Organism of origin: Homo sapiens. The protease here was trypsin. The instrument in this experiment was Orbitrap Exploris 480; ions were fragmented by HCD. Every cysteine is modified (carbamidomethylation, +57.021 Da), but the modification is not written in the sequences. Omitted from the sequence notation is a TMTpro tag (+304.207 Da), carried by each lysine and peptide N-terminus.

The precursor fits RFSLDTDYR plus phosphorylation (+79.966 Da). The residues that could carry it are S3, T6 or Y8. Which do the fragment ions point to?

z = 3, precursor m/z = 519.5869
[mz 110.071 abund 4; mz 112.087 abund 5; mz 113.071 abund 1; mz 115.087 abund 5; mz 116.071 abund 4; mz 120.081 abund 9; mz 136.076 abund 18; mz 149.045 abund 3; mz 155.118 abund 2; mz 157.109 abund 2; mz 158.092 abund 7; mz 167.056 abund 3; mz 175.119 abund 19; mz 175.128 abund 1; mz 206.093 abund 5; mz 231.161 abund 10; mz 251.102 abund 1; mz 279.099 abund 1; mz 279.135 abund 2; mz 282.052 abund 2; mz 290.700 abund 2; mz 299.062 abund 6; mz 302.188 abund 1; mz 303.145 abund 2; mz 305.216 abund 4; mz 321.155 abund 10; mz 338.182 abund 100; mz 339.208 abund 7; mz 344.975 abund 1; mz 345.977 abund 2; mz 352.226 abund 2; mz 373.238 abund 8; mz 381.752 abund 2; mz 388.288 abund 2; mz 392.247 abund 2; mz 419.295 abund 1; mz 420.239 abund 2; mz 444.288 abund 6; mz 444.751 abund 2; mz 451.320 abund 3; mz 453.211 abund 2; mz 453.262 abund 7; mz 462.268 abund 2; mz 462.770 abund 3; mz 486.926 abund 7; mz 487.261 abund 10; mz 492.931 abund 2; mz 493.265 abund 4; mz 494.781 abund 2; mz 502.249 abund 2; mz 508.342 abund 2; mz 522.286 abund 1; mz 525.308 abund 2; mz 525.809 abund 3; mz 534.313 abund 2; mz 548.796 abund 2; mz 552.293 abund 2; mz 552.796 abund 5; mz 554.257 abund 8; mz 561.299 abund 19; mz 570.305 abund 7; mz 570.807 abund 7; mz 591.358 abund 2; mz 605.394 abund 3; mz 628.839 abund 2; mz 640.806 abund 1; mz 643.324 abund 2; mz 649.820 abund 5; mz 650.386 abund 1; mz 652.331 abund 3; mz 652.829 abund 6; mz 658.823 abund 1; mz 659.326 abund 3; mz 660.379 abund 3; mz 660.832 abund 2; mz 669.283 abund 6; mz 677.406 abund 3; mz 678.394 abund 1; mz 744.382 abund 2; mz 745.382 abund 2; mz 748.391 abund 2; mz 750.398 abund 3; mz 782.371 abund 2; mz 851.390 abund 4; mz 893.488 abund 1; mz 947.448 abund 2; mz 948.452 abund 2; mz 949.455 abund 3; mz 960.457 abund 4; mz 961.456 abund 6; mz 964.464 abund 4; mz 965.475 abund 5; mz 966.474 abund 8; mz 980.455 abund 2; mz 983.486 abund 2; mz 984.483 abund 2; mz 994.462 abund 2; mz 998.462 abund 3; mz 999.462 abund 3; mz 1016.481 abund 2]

Localization to S3 is in line with y4+ at 554.257, y5+ at 669.283 and y6+ at 782.371; localization to T6 is not. The modification must be on S3, not on Y8, to fit y2+ at 338.182, y4+ at 554.257 and y5+ at 669.283. S3 is the modified position, so the peptide reads RFS[Phospho]LDTDYR.

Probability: 0.99
Matched peaks: 175.12 is y1+, 338.18 is y2+, 453.21 is y3+, 554.26 is y4+, 669.28 is y5+, 782.37 is y6+, 231.16 is b1++, 502.25 is b5++, 157.11 is y1-H2O+, 158.09 is y1-NH3+, 321.16 is y2-NH3+, 851.39 is y7-H3PO4+, 998.46 is y8-H3PO4+, 591.36 is b2-NH3+, 677.41 is b3-H3PO4+, 339.21 is b3-H3PO4++, 453.26 is b5-H3PO4++, 561.30 is b7-H3PO4++, 486.93 is parent-H3PO4+++, 251.10 is internal DY-CO, 279.10 is internal DY, 112.09 is imm. R-NH3, 120.08 is imm. F, 136.08 is imm. Y, 305.22 is cleaved tag, 487.26 is parent-H3PO4+++ iso1, 999.46 is y8-H3PO4+ iso1